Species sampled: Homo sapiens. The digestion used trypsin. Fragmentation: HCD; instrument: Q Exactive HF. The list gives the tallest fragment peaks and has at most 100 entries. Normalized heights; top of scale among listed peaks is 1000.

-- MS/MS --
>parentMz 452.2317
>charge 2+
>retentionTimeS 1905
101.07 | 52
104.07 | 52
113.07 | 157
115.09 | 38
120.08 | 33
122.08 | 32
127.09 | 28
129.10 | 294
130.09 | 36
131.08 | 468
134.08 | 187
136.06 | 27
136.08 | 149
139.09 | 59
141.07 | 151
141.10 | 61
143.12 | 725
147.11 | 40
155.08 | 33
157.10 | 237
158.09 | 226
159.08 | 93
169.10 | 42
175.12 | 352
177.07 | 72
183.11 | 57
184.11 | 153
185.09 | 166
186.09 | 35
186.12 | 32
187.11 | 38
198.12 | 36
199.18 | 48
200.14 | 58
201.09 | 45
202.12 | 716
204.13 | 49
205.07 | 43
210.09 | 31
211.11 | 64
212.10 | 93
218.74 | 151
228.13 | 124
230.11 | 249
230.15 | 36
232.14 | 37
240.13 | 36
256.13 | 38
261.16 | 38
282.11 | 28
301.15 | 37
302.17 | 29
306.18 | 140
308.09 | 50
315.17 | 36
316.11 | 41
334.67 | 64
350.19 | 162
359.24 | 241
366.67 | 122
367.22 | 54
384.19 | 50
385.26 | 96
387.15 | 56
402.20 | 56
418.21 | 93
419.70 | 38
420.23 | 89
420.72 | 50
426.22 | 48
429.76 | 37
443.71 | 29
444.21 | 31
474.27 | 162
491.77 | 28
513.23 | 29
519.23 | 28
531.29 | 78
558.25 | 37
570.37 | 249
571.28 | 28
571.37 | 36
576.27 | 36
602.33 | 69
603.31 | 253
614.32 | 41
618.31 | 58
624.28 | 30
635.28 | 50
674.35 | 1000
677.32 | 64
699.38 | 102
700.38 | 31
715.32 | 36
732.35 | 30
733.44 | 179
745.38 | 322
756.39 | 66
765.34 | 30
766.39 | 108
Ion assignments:
  674.35 y6+
  202.12 a2+
  131.08 a1+
  175.12 y1+
  745.38 y7+
  603.31 y5+
  230.11 b2+
  359.24 y3+
  158.09 y1-NH3+
  474.27 y4+
  212.10 b2-H2O+
  159.08 b1+
  387.15 int. AAED
  316.11 int. AED
  301.15 b3+
First choice: [Carbamidomethyl]-TAAEDAIR
Certainty: 85%
Modified residues: carbamidomethylation on the N-terminus; Chemical formula: C36H62N12O15; Theoretical neutral mass: 902.4458 Da; Mass error: +3.4 ppm; Explained intensity: 40%; Backbone bonds with an ion: 6 of 7